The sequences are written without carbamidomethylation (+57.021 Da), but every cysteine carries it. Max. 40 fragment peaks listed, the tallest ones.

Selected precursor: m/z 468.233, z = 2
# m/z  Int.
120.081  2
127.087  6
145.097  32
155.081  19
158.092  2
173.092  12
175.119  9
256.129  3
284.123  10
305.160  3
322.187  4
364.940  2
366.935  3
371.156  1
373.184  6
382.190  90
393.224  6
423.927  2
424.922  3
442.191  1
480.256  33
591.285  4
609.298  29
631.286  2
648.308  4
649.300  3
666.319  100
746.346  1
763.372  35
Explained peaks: 120.081 (imm. F), 145.097 (a2), 155.081 (b2-18), 158.092 (y1-17), 173.092 (b2), 175.119 (y1), 284.123 (internal PGE), 305.160 (y2-17), 322.187 (y2), 371.156 (internal PGES), 373.184 (y7-18^2), 382.190 (y7^2), 393.224 (y3), 442.191 (internal PGESA), 480.256 (y4), 591.285 (y5-18), 609.298 (y5), 648.308 (y6-18), 649.300 (y6-17), 666.319 (y6), 746.346 (y7-17), 763.372 (y7)
Best candidate: TAPGESAFR - almost certain
PTMs: none
Formula: C40H62N12O14
Intensity explained: 95%
Protein match: Testis-specific gene 13 protein (TSGA13, Q96PP4)
Protein positions: 251-259
Organism: Homo sapiens

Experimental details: Organism(s): Homo sapiens. enzyme=trypsin. The fragmentation method was HCD.